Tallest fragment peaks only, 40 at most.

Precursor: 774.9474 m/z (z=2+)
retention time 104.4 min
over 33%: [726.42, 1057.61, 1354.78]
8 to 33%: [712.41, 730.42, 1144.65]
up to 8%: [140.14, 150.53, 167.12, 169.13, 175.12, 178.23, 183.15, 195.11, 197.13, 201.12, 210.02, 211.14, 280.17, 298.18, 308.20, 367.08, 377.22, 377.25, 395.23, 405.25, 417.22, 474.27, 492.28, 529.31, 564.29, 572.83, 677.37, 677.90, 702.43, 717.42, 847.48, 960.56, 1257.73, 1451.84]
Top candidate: PPPISPLAVLFGGAGR
Match probability: 99%
Mods: none; Bonds covered: 11 of 15; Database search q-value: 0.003; Termini: one end was not made by the enzyme; Order not fixed by the main ion series: A8-V9, G12-G15
Ion assignments: [(167.12, "a(2)"), (175.12, "y(1)"), (183.15, "int. PI-CO"), (195.11, "b(2)"), (201.12, "int. IS"), (211.14, "int. PI"), (280.17, "int. PIS-H2O"), (298.18, "int. PIS"), (308.20, "int. PPI"), (377.25, "a(4)"), (395.23, "int. PPIS"), (405.25, "b(4)"), (417.22, "y(5)"), (474.27, "b(5)-H2O"), (492.28, "b(5)"), (529.31, "y(11)^2"), (564.29, "y(6)"), (572.83, "y(12)^2"), (677.37, "y(7)"), (677.90, "y(14)^2"), (717.42, "y(15)-H2O^2"), (726.42, "y(15)^2"), (847.48, "y(9)"), (960.56, "y(10)"), (1057.61, "y(11)"), (1144.65, "y(12)"), (1257.73, "y(13)"), (1354.78, "y(14)"), (1451.84, "y(15)")]

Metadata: Species sampled: Magallana hongkongensis. The sample: material: larval shell; time: larva. Cleaved with trypsin. Spectra from Orbitrap Fusion Lumos, fragmentation method HCD.